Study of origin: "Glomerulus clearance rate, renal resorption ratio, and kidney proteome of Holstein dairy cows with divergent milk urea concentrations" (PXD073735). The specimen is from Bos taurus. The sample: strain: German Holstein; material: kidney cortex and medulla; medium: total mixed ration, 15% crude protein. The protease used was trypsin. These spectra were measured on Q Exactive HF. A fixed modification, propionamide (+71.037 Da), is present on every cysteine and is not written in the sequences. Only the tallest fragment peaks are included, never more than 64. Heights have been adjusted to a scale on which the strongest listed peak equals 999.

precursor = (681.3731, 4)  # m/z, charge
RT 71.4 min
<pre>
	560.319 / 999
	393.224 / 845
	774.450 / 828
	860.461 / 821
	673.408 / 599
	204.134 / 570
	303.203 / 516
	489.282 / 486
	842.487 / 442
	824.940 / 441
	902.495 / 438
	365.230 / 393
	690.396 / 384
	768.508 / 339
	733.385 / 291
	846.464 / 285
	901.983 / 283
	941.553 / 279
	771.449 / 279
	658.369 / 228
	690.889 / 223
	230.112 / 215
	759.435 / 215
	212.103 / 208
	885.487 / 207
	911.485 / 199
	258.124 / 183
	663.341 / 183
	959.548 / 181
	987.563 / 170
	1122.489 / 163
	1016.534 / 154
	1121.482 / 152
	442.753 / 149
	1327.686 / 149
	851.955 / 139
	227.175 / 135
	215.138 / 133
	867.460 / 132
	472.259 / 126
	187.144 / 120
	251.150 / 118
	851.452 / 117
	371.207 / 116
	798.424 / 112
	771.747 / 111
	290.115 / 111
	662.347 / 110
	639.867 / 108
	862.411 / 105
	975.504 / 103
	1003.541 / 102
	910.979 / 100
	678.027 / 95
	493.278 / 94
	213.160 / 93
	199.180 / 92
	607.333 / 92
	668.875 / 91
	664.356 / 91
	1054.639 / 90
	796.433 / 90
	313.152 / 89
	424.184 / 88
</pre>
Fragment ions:
560.319 y5
393.224 b4
774.450 y7
860.461 b18++
673.408 y6
204.134 y2
303.203 y3
489.282 y4
842.487 b9
824.940 b17++
365.230 a4
690.396 b14++
901.983 b19-H2O++
941.553 b10
771.449 b8
658.369 b7
230.112 TQ internal
212.103 TQ-H2O internal
885.487 y8-NH3
911.485 b19++ 13C
258.124 AW internal
663.341 y13-H2O++
1016.534 b21-H2O++
442.753 y8-H2O++
851.955 b18-H2O++ 13C
215.138 TI internal
472.259 TIAW internal
187.144 TI-CO internal
251.150 IH internal
851.452 b18-H2O++
371.207 IAW internal
639.867 b13++
910.979 b19++
493.278 y9-H2O++
213.160 VL internal
1054.639 b11
796.433 b16++
Proposed peptides:
#1 AAIHPPALAVLSHTPDGATQTIAWVGK: 99%
Calculated monoisotopic mass: 2721.4602 Da | Precursor mass error: +1.1 ppm | Intensity explained: 73% | Bonds covered: 18 of 26 | Neutral mass: 2721.463 Da